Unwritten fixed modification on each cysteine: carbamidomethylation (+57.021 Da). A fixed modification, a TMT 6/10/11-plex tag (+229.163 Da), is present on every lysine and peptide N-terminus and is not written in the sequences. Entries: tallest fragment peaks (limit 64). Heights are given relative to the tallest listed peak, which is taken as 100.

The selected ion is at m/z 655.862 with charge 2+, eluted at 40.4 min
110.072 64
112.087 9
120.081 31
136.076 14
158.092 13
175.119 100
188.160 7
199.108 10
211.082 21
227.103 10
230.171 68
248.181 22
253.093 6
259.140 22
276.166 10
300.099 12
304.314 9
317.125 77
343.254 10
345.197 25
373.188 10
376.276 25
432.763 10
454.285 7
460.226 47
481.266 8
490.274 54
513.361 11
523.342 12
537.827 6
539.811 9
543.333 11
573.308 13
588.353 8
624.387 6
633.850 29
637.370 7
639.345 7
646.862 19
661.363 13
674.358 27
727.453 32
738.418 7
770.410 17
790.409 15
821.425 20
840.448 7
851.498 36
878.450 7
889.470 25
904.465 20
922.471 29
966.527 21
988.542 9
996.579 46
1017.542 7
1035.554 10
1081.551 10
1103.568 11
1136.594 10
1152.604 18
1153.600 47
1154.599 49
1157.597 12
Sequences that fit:
1. DDLTFTITR (99%)
Modified residues: only the fixed ones; Formula: C55[13C]4H96N13[15N]O19; Calculated mass: 1309.7081 Da; Order not shown by the fragments: none
Fragment matches:
ion	m/z
y1	175.119
y2	276.166
y5	637.370
y6	738.418
y7	851.498
y8	966.527
b1	345.197
b2	460.226
b3	573.308
b4	674.358
b5	821.425
b6	922.471
b7	1035.554
b8	1136.594
y1-NH3	158.092
y2-NH3	259.140
b6-H2O	904.465
b7-H2O	1017.542
prec-H2O++	646.862
imm R-NH3	112.087
imm F	120.081
whole tag	230.171

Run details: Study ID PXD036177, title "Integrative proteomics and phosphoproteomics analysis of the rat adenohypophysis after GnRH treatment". The sample originates from Rattus norvegicus. The sample: material: adenohypophysis; multiplexed conditions: negative control and GnRH (gonadorelin) treated. The proteins had been digested by trypsin. Which instrument and fragmentation? Q Exactive HF and HCD.